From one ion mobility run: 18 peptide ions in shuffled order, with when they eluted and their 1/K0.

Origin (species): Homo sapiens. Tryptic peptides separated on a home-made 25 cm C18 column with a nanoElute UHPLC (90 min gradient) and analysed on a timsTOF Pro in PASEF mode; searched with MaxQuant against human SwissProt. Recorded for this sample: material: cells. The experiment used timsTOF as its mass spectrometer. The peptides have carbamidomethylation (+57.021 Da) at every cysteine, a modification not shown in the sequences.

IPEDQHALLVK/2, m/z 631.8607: 25.6 min, 1/K0 0.969
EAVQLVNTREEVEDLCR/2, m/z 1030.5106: 42.8 min, 1/K0 1.183
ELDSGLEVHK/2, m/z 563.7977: 17.5 min, 1/K0 0.884
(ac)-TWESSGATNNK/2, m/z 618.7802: 5.2 min, 1/K0 0.925
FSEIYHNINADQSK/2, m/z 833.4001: 24.4 min, 1/K0 1.097
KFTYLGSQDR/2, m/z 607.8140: 18.7 min, 1/K0 0.932
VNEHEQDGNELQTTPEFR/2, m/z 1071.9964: 26.3 min, 1/K0 1.174
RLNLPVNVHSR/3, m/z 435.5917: 23.2 min, 1/K0 0.792
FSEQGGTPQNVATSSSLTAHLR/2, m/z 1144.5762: 36.8 min, 1/K0 1.271
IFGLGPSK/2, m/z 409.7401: 41.8 min, 1/K0 0.771
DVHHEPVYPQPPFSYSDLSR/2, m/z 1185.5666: 50.4 min, 1/K0 1.316
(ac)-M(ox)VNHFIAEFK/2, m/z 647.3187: 32.2 min, 1/K0 0.983
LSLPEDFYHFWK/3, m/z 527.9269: 76.6 min, 1/K0 0.816
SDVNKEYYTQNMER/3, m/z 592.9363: 16.7 min, 1/K0 0.823
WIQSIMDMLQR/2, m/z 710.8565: 80.9 min, 1/K0 0.967
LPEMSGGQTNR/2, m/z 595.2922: 25.3 min, 1/K0 0.925
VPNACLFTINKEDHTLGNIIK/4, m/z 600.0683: 56.0 min, 1/K0 0.870
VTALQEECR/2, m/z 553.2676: 12.7 min, 1/K0 0.882